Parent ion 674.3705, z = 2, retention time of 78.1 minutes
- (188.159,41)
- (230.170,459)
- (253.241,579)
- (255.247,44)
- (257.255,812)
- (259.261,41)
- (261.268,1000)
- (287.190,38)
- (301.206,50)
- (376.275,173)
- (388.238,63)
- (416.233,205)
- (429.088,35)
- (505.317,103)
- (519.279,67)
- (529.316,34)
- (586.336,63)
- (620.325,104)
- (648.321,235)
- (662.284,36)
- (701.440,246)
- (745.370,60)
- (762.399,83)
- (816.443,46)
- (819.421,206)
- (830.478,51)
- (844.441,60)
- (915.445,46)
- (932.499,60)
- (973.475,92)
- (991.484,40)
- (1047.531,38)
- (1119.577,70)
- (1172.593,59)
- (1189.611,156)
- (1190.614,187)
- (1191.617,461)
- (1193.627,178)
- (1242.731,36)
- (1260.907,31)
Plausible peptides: {"(tmt)-ADLGPC(cam)EK(tmt)": 0.99}
Mods: a TMT 6/10/11-plex tag on the N-terminus, carbamidomethylation on C6 and a TMT 6/10/11-plex tag on K8
Formula: C52[13C]8H100N12[15N]2O18S
Calculated mass: 1346.7270 Da
Mass error: -0.4 ppm
Intensity explained: 29%
Bonds covered: 6 of 7
Order not shown by the fragments: P5-C6
Fragment annotation:
y1 376.28
y2 505.32
y4 762.40
y5 819.42
y6 932.50
y7 1047.53
b1 301.21
b2 416.23
b3 529.32
b4 586.34
y3-NH3 648.32
y4-NH3 745.37
a2 388.24
tag ion 230.17

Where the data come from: Sample from Mytilus galloprovincialis. The sample: run type: fraction series; material: gills; mixed conditions: control, solvent control (acetone) and TDCPP 10 µg/L at 7 and 28 days; extract: high pH reversed-phase peptide fraction; fraction: fraction 3. Protein cleavage by trypsin. MS instrument: LTQ Orbitrap Elite.